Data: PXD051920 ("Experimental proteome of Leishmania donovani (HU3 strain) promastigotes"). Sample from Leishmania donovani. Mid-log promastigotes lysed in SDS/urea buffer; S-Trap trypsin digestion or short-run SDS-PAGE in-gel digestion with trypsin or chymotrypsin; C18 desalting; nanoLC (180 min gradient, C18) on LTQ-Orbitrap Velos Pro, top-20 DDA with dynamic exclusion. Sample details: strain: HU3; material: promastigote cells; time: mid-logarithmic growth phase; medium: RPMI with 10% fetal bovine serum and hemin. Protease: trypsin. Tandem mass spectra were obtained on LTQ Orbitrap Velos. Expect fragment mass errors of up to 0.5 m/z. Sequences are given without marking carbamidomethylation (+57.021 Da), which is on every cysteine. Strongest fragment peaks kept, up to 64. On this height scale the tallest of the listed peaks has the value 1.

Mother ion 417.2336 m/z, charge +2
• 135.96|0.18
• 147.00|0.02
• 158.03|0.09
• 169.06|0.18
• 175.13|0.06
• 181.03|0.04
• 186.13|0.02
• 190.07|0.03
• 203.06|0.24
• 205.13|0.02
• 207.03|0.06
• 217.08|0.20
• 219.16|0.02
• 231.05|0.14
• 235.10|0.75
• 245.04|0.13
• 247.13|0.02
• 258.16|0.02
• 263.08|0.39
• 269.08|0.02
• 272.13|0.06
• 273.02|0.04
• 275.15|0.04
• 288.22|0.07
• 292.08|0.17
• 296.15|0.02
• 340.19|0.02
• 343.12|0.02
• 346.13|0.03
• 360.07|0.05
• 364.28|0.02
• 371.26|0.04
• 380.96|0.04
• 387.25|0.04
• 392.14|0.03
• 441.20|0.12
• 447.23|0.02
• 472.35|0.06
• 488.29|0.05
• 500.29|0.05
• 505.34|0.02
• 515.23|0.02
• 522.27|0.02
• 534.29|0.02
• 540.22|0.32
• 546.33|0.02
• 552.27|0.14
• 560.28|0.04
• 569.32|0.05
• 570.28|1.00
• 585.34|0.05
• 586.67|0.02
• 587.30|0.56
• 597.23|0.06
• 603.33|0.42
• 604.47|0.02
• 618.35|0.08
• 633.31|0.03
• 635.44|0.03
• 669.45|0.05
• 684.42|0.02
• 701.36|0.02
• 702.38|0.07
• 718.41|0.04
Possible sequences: {"MVDTVIR": 0.99}
Modifications: none | Formula: C35H64N10O11S | Theoretical neutral mass: 832.4477 Da | Error: +6.0 ppm | Explained intensity: 22% | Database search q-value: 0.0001 | Protein's organism: Leishmania donovani
Marked peaks: 158.03 [y1-NH3+], 175.13 [y1+], 203.06 [a2+], 231.05 [b2+], 245.04 [y4++], 288.22 [y2+], 346.13 [b3+], 387.25 [y3+], 447.23 [b4+], 488.29 [y4+], 546.33 [b5+], 585.34 [y5-H2O+], 603.33 [y5+], 604.47 [y5+ 13C], 684.42 [y6-H2O+], 702.38 [y6+]